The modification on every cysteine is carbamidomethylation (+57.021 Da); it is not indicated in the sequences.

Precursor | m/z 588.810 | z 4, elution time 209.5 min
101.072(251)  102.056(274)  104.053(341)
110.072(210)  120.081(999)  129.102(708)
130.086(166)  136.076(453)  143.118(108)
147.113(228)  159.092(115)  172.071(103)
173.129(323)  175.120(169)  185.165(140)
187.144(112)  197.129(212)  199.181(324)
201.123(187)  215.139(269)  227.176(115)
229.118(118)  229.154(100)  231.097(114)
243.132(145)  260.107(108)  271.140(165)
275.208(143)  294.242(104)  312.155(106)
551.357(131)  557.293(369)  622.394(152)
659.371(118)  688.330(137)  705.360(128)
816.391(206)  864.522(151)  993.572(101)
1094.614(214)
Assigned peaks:
147.11  y(1) +K
275.21  y(2) +K
551.36  y(4) +YL
622.39  y(5) +A
864.52  y(7) +EL
993.57  y(8) +E
1094.61  y(9) +T
557.29  b(5)
688.33  b(6) +M
816.39  b(7) +Q
129.10  y(1)-H2O
130.09  y(1)-NH3
101.07  imm(Q)
102.06  imm(E)
104.05  imm(M)
136.08  imm(Y)
Suggested sequence: KADLEMQIESLTEELAYLKK
Certainty: probable
Modified residues: none
Chemical formula: C104H174N24O35S
Calculated mass: 2351.2294 Da
Backbone bonds with an ion: 10 of 19
Protein: Keratin, type I cytoskeletal 10 (KRT10, P13645)
Measured neutral mass: 2351.211 Da

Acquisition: The sample originates from Homo sapiens. Sample conditions: material: peripheral blood mononuclear cells; treatment: inflammatory stimulation plus dexamethasone; extract: cytoplasmic proteins. Peptide fragmentation: HCD.